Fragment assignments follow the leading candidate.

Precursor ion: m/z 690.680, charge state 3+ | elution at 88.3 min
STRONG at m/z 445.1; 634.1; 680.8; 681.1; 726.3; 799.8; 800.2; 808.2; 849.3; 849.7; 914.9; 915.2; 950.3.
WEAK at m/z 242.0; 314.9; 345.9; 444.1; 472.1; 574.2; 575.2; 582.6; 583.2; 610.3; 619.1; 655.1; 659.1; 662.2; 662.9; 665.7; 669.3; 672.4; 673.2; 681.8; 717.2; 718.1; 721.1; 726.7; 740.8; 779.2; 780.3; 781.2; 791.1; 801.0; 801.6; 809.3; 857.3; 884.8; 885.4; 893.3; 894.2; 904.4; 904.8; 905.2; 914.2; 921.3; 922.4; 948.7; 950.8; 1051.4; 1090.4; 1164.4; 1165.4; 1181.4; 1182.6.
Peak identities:
y5++ 314.9
y7++ +YP 445.1
y11++ 662.2
y12++ +Q 726.7
y13++ +F 799.8
y14++ +V 849.3
y15++ +M 914.9
y16++ +A 950.3
y16+++ 634.1
b3 +GLA 242.0
b5 +MV 472.1
b6 +F 619.1
b11 1181.4
b13++ +YP 721.1
y12-H2O++ 717.2
a5 444.1
b11 isotope 1182.6
Candidate: GLAMVFQSYALYPHMSVR
Est. probability: 90%
Other contenders: GIAMVFQSYALYPHMSVR 10%
Leucine and isoleucine cannot be told apart here.
Formula: C95H144N24O24S2
Theoretical neutral mass: 2069.0227 Da
Explained intensity: 41%
Observed mass: 2069.018 Da
Residues whose order the peaks leave open: G1-L2, S8-L11, Y12-P13, H14-R18

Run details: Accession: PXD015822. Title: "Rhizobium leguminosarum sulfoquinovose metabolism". The sample analysed here came from Rhizobium cf. leguminosarum. The sample: material: whole cell lysate; treatment: sulfoquinovose. The sample was digested using trypsin. Instrument and fragmentation method: LTQ Orbitrap Elite, CID. The fragment scans are low resolution (about ±0.5 m/z).